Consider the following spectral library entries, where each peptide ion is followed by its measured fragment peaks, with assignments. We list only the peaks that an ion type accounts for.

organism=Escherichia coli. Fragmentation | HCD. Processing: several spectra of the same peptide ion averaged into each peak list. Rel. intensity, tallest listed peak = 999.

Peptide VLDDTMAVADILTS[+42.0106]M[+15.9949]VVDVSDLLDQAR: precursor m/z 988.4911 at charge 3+
[1131.570,999] (y(10))|[213.161,624] (b(2))|[374.216,508] (y(3))|[715.414,395] (y(6))|[332.111,368] (DDT internal)|
[1016.543,346] (y(9))|[1230.635,242] (y(11))|[544.270,239] (b(5))|[328.188,234] (b(3))|[314.100,218] (DDT-H2O internal)|
[443.213,215] (b(4))|[746.338,199] (b(7))|[344.147,185] (LDD internal)|[526.253,185] (b(5)-H2O)|[1412.741,176] (y(13)-CH4SO)|
[489.242,158] (y(4))|[463.152,145] (DDTM internal)|[1329.706,141] (y(12))|[445.197,138] (LDDT internal)|[300.157,136] (ADI internal)|
[998.520,127] (y(9)-H2O)|[675.302,120] (b(6))|[419.160,120] (DTMA internal)|[728.330,116] (b(7)-H2O)|[830.438,106] (y(7))|
[602.330,104] (y(5))|[304.135,101] (TMA internal)|[348.123,96] (DTM internal)
Assignment confidence: secure

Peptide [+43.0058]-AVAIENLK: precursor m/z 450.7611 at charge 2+
[72.082,999] (imm. V)|[86.098,707] (imm. L/I)|[687.409,472] (y(6))|[214.120,420] (b(2))|[143.119,387] (VA-CO internal)|
[115.051,340] (b(1))|[616.372,224] (y(5))|[503.287,209] (y(4))|[171.115,172] (VA internal)|[87.057,161] (a(1))|
[374.242,138] (y(3))|[285.159,129] (b(3))|[147.114,114] (y(1))|[357.177,112] (IEN internal)|[186.125,102] (a(2))|
[102.056,95] (imm. E)|[485.276,83] (y(4)-H2O)|[157.135,82] (AI-CO internal)|[185.130,78] (AI internal)|[428.217,72] (AIEN internal)|
[129.104,72] (y(1)-H2O)|[260.198,70] (y(2))|[786.476,61] (y(7))|[244.094,60] (EN internal)|[84.082,50] (imm. K-NH3)|
[84.045,47] (imm. E-H2O)|[130.087,47] (y(1)-NH3)|[243.135,28] (IE internal)|[200.140,28] (NL-CO internal)|[486.262,27] (y(4)-NH3)|
[228.137,24] (NL internal)|[314.175,22] (AIE internal)
Assignment confidence: secure

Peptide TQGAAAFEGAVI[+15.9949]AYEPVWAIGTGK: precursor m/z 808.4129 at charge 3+
[928.526,999] (y(9))|[904.414,564] (b(10))|[1004.500,505] (b(11) isotope)|[362.205,498] (y(4))|[732.409,479] (y(7))|
[1003.484,408] (b(11))|[475.289,406] (y(5))|[1291.670,293] (y(12))|[1058.581,276] (y(10) isotope)|[1057.568,275] (y(10))|
[454.244,272] (PVWA internal)|[1220.629,269] (y(11))|[647.318,263] (b(7))|[230.114,256] (b(2))|[546.325,245] (y(6))|
[886.411,224] (b(10)-H2O)|[833.381,203] (b(9))|[242.150,197] (AIG internal)|[228.135,192] (GAV internal)|[629.310,167] (b(7)-H2O)|
[213.087,163] (b(2)-NH3)|[482.234,150] (b(6)-H2O)
Assignment confidence: secure